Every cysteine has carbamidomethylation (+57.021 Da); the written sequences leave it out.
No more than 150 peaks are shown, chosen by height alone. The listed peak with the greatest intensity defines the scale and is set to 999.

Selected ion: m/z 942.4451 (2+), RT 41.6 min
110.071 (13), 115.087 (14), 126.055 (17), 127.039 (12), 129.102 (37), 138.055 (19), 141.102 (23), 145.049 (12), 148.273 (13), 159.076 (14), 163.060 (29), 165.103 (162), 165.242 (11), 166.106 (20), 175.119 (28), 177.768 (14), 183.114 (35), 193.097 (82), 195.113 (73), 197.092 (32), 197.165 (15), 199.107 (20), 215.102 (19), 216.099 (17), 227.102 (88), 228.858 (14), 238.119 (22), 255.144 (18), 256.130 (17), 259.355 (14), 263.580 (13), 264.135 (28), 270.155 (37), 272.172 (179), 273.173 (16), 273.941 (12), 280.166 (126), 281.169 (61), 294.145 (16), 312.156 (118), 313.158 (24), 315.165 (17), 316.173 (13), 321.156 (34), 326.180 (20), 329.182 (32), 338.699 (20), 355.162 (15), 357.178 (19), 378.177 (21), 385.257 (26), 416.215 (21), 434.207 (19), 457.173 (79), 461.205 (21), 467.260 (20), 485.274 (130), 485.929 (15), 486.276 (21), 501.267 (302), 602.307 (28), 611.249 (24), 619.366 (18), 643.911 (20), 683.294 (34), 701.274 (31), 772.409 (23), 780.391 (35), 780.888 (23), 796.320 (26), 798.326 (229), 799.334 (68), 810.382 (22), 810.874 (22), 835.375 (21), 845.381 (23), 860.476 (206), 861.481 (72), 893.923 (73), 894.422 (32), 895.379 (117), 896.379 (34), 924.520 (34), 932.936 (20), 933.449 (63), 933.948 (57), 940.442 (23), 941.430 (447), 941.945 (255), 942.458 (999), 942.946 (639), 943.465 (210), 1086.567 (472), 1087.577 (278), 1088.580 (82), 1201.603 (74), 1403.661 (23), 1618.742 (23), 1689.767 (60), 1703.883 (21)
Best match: PPAGGTSDDPEPSGPHLPR
Assignment confidence: near certain, 99%
Modified residues: none
Chemical formula: C80H122N24O29
Theoretical neutral mass: 1882.8810 Da
Explained intensity: 34%
Backbone bonds with an ion: 12 of 18
Protein's organism: Homo sapiens
Precursor neutral mass: 1882.876 Da
Order not fixed by the main ion series: G4-T6, S7-D8, P12-G14, P15-H16
Interpreted peaks:
m/z 175.12: y(1) +R
m/z 272.17: y(2) +P
m/z 385.26: y(3) +L
m/z 619.37: y(5) +PH
m/z 860.48: y(8) +PSG
m/z 1086.57: y(10) +PE
m/z 1201.60: y(11) +D
m/z 1403.66: y(13) +SD
m/z 1618.74: y(16) +GGT
m/z 1689.77: y(17) +A
m/z 845.38: y(17)++
m/z 893.92: y(18)++ +P
m/z 195.11: b(2) +PP
m/z 683.29: b(8)
m/z 798.33: b(9) +D
m/z 895.38: b(10) +P
m/z 255.14: y(2)-NH3
m/z 933.45: prec-H2O++
m/z 159.08: int. GT
m/z 199.11: int. PE-CO
m/z 216.10: int. GGT
m/z 227.10: int. PE
m/z 110.07: Imm-H
m/z 273.17: y(2) iso1
m/z 799.33: b(9) iso1
m/z 861.48: y(8) iso1
m/z 894.42: y(18)++ iso1
m/z 896.38: b(10) iso1
m/z 933.95: prec-H2O++ iso1
m/z 1087.58: y(10) iso1
m/z 1088.58: y(10) iso2

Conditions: Species: Homo sapiens. Fragmentation mode: HCD.